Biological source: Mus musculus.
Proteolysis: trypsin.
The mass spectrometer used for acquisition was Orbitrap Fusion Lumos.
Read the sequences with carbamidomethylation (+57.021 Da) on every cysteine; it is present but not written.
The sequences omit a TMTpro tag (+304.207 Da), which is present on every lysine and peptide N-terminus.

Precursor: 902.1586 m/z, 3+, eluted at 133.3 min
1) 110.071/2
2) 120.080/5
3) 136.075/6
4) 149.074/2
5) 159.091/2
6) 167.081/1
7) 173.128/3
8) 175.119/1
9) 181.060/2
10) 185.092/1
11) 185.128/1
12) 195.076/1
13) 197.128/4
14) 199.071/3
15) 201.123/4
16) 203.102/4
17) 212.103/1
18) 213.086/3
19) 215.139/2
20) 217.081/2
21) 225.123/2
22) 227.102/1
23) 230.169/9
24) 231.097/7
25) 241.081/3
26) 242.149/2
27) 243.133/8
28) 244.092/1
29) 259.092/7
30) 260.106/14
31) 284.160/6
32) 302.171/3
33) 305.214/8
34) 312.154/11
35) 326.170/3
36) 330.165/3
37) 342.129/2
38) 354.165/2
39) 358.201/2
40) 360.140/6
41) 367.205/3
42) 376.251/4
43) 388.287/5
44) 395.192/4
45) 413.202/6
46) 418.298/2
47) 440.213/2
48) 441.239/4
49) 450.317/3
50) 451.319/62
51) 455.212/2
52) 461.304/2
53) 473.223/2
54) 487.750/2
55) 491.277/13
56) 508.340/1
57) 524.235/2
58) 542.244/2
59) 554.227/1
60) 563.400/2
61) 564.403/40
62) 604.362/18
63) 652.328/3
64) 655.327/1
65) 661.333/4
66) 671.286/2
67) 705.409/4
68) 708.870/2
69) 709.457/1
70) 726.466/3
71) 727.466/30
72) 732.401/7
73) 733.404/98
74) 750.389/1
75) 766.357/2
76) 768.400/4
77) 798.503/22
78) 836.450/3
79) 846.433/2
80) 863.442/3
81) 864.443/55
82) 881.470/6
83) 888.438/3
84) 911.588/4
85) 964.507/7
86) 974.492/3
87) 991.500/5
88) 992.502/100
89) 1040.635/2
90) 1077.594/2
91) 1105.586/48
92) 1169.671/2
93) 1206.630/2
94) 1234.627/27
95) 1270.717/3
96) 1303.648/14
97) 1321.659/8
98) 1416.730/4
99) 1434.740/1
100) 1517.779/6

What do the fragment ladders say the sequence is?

The precursor at m/z 902.1586, charge 3+, has a neutral mass of 2703.454 Da.

y series (read from the C-terminus; start 19.018, water plus a proton):
y1 451.319: +432.301 = K(+304.21)
y2 564.403: +113.084 = L/I
y3 727.466: +163.063 = Y
y4 798.503: +71.037 = A
y5 911.588: +113.085 = L/I
y6 1040.635: +129.047 = E
y7 1169.671: +129.036 = E
y8 1270.717: +101.046 = T
Step from the final y ion to the whole peptide (MH+): 1433.74 = a stretch that the mass alone does not identify

b ladder, starting at 1.007 for a proton, read from the N-terminus:
b1 376.251: +375.244 = A with the terminal +304.21
b2 491.277: +115.026 = D
b3 604.362: +113.085 = L/I
b4 733.404: +129.042 = E
b5 864.443: +131.039 = M
b6 992.502: +128.059 = Q
b7 1105.586: +113.084 = L/I
b8 1234.627: +129.041 = E
b9 1321.659: +87.032 = S
b10 1434.740: +113.081 = L/I

The peptide in the match is ADLEMQIESLTEELAYLK, at 2703.454 Da by calculation. The masses do not tell L from I, so that choice is not read from the ladders.

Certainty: 99%
Marked peaks: 136.075 immonium Y; 173.128 internal SL-CO; 185.128 internal LA; 197.128 internal LT-H2O; 199.071 internal ES-H2O; 201.123 internal SL; 203.102 internal TE-CO; 213.086 internal TE-H2O; 215.139 internal LT; 217.081 internal ES; 225.123 internal LE-H2O; 231.097 internal TE; 241.081 internal EE-H2O; 242.149 internal QI; 243.133 internal LE; 259.092 internal EE; 260.106 internal MQ; 284.160 internal SLT-H2O; 302.171 internal SLT; 305.214 intact tag; 312.154 internal IES-H2O; 330.165 internal IES; 342.129 internal TEE-H2O; 360.140 internal TEE; 376.251 b1; 451.319 y1; 473.223 internal LTEE; 491.277 b2; 564.403 y2; 604.362 b3; 705.409 a4; 709.457 y3-H2O; 727.466 y3; 733.404 b4; 798.503 y4; 836.450 a5; 846.433 b5-H2O; 864.443 b5; 911.588 y5; 964.507 a6; 974.492 b6-H2O; 992.502 b6; 1040.635 y6; 1077.594 a7; 1105.586 b7; 1169.671 y7; 1206.630 a8; 1234.627 b8; 1270.717 y8; 1303.648 b9-H2O; 1321.659 b9; 1416.730 b10-H2O; 1434.740 b10; 1517.779 b11-H2O